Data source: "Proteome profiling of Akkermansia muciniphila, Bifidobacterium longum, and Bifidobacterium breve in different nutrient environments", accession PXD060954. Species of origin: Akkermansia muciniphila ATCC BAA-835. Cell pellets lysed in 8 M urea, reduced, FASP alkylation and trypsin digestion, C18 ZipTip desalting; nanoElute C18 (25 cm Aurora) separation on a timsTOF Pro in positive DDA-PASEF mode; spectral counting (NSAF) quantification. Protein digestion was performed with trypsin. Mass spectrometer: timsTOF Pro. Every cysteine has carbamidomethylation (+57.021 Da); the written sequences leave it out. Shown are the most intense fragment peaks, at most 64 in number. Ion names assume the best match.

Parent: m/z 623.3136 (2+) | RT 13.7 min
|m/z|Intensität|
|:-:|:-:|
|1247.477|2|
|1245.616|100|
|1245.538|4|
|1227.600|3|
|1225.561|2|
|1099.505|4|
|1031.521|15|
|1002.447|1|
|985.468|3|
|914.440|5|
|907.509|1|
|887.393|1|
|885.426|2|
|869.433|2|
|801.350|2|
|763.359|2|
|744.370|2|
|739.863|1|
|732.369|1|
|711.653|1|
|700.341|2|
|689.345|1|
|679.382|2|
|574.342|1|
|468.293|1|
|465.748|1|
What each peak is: 689.345 [y6], 1031.521 [y8 +WR], 801.350 [b6], 914.440 [b7 +L], 985.468 [b8 +A], 1099.505 [b9 +N], 1245.616 [p]
Candidate: VDWRDELANK 99%
Modifications: none
Precursor error: -1.8 ppm
Cleavages seen: 6 of 9
Protein match: Cycloartenol synthase-like protein (Amuc_0525, B2UNZ3)
Precursor neutral mass: 1244.613 Da